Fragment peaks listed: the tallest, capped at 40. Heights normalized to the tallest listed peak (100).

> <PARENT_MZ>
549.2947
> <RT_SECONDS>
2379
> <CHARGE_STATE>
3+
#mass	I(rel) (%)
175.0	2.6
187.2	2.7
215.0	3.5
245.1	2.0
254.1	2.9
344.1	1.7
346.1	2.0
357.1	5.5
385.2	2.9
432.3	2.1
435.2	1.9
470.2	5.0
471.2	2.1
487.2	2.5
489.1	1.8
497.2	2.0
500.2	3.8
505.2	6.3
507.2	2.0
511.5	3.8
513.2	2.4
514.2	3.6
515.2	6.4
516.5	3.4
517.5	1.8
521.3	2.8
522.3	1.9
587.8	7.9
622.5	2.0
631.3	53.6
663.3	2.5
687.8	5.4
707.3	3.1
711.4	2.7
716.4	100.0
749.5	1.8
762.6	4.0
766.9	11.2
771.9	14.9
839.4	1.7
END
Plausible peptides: {"LTGIS(fo)DPVTVKTSGSR": "30%", "LTGISDPVTVKTS(fo)GSR": "20%", "LTGISDPVTVKTSGS(fo)R": "15%", "LTGISDPVTVKT(fo)SGSR": "10%"}
Positional isomers that this scan does not fully resolve.
Precursor neutral mass: 1644.862 Da
Fragment annotation for the first candidate:
- 716.4: y14++
- 631.3: y12++
- 766.9: y15++
- 687.8: y13++
- 500.2: b5
- 215.0: b2
- 516.5: y10++
- 385.2: b4
- 187.2: a2
- 175.0: y1

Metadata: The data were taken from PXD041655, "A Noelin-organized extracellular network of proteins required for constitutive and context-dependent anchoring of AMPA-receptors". Species listed for the study: Mus musculus and Rattus norvegicus. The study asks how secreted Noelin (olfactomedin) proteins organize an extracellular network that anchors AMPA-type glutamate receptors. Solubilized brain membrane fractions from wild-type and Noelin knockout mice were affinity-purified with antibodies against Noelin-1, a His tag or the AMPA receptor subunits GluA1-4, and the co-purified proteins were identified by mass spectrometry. Sample details: method: Orbitrap Elite, nanoLC-MS/MS, CID top-10, positive; genotype: wild type; treatment: affinity purification with anti-His-tag antibody. Digestion enzyme: trypsin. Acquired with CID fragmentation. Fragment masses are of low resolution, good to about 0.5 m/z.